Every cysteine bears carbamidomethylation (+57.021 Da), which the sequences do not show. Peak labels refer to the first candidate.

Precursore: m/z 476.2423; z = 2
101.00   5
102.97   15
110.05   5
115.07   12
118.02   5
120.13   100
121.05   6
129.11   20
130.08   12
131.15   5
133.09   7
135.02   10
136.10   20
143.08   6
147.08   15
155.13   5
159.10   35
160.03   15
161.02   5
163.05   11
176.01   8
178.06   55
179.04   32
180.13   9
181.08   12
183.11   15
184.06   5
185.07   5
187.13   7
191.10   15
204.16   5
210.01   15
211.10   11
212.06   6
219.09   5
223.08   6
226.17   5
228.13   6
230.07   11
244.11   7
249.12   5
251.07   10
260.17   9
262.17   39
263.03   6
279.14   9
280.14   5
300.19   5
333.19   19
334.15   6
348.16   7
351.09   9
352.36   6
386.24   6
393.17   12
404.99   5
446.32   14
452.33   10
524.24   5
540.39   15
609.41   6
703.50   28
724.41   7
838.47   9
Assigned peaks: a2 at 159.10 | y1-H2O at 129.11 | Imm-Y at 136.10 | y3 at 333.19 | y1 at 147.08 | y4 at 446.32 | b3 at 244.11 | b3-H2O at 226.17 | y2 at 204.16
Top candidate: ADGYVLEGK
ID confidence: 90%
Chemical formula: C42H66N10O15
Error: -0.9 ppm
Share of listed intensity explained: 17%
Precursor neutral mass: 950.470 Da
Residues the ladder does not order: A1-G3, Y4-V5

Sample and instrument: Peptides were produced with trypsin as the protease. Tandem mass spectra were obtained by HCD. Fragment tolerance: 0.5 m/z.